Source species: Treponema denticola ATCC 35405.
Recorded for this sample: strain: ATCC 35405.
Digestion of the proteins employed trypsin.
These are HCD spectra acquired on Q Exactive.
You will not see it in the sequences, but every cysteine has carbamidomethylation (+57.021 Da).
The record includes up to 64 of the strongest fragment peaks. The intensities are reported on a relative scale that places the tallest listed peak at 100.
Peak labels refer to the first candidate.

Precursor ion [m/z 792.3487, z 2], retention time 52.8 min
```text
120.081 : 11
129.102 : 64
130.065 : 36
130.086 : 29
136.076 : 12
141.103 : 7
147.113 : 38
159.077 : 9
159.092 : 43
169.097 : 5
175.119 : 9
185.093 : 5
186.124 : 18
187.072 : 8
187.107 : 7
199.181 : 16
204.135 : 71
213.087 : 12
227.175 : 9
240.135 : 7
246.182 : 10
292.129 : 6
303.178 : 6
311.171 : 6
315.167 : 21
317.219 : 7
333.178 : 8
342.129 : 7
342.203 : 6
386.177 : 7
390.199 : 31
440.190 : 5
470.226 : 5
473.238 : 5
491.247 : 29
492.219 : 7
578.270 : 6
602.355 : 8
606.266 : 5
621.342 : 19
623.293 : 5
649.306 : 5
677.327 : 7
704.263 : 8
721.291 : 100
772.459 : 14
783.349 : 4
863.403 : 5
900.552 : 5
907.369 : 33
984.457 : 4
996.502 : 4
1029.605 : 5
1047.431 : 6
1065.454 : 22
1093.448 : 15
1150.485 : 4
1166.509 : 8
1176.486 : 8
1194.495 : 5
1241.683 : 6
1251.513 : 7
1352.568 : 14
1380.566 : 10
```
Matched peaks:
y1 +K	147.11
y2 +G	204.14
y3 +E	333.18
y4 +G	390.20
y5 +T	491.25
y6 +W	677.33
y7 +W	863.40
b3 +NDR	386.18
b5 +GY	606.27
b6 +D	721.29
b7 +W	907.37
b8 +W	1093.45
b9 +T	1194.50
b10 +G	1251.51
b11 +E	1380.57
y1-H2O	129.10
y1-NH3	130.09
y2-H2O	186.12
y2-NH3	187.11
y3-H2O	315.17
y5-H2O	473.24
b6-NH3	704.26
b9-H2O	1176.49
a5	578.27
a8	1065.45
a9	1166.51
a11	1352.57
precursor-H2O++	783.35
internal TG	159.08
internal GE	187.07
internal DRGY	492.22
imm Y	136.08
imm W	159.09
Plausible peptides:
- NDRGYDWWTGEGK (0.99)
Elemental formula: C70H94N20O23
Matched intensity: 72%
Source protein: Lipoprotein (TDE_0186, Q73RA5)
Position in protein: 402-414
Protein's organism: Treponema denticola
Stretches of unproven order: N1-R3, G4-Y5